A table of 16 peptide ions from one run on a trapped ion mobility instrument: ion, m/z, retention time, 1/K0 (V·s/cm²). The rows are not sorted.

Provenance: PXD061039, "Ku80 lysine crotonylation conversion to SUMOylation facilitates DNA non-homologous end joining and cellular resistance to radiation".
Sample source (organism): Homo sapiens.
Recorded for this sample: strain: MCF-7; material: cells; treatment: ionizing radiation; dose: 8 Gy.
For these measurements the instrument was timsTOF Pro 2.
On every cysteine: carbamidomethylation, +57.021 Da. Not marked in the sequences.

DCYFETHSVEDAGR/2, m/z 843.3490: 20.4 min, 1/K0 1.102
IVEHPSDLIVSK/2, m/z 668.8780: 21.0 min, 1/K0 0.995
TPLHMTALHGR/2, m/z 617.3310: 7.7 min, 1/K0 0.952
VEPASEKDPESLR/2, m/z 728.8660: 7.7 min, 1/K0 1.001
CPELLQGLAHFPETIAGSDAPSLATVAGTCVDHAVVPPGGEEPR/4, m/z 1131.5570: 78.7 min, 1/K0 1.303
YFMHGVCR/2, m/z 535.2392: 8.8 min, 1/K0 0.866
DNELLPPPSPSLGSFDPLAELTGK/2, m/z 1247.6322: 85.2 min, 1/K0 1.317
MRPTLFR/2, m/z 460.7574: 12.8 min, 1/K0 0.838
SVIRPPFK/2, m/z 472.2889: 14.9 min, 1/K0 0.875
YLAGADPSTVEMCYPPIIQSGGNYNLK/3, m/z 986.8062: 67.2 min, 1/K0 1.038
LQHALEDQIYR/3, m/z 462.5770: 16.5 min, 1/K0 0.763
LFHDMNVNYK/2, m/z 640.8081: 20.6 min, 1/K0 0.970
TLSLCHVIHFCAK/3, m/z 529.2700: 33.6 min, 1/K0 0.843
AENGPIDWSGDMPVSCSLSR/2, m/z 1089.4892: 55.5 min, 1/K0 1.212
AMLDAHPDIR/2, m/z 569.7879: 16.4 min, 1/K0 0.920
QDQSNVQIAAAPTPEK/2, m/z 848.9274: 17.6 min, 1/K0 1.087